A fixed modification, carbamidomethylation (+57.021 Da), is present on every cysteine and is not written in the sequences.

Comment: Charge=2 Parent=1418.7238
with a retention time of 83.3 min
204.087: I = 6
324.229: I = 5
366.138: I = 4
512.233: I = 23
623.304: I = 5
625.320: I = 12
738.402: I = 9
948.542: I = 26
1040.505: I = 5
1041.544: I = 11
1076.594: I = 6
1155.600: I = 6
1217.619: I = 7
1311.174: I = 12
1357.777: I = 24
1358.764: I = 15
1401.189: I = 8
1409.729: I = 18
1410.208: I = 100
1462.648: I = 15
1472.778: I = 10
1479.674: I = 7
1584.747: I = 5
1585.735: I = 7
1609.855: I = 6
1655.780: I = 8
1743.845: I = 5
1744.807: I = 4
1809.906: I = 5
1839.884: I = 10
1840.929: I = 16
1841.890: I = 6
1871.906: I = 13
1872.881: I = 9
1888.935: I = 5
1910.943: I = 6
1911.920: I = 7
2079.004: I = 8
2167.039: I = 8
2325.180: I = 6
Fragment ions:
512.23: y4+
625.32: y5+
738.40: y6+
948.54: y8+
1076.59: y9+
1357.78: y12+
1472.78: y13+
1609.86: y14+
1041.54: y19++
1155.60: y21++
1311.17: y24++
1479.67: b14+
1888.94: b18+
2325.18: b22+
623.30: b6-NH3+
1462.65: b14-NH3+
1743.85: b17-NH3+
1871.91: b18-NH3+
1409.73: precursor-H2O++
1410.21: precursor-NH3++
324.23: internal PLL
Peptide candidates:
  QSPVDIDTATAQHDPALQPLLISYDK, fairly high
PTMs: none
Chemical formula: C125H198N32O43
Calculated mass: 2835.4291 Da
Mass error: +1.4 ppm
Matched intensity: 69%
Bond coverage: 11 of 25
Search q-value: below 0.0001
Measured neutral mass: 2835.433 Da
Residues the ladder does not order: Q1-S2, P3-D5, I6-D7, T8-Q12, P15-L17, P19-L20, S23-K26

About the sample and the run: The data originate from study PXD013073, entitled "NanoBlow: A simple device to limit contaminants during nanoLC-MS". Biological source: Mus musculus. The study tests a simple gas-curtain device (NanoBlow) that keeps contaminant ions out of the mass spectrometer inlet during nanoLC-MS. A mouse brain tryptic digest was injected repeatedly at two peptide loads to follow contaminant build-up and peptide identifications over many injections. Sample details: material: brain tryptic digest; dose: 100 ng peptide injected. Protein cleavage by trypsin. The mass spectrometer used was Q Exactive, with HCD as the fragmentation method.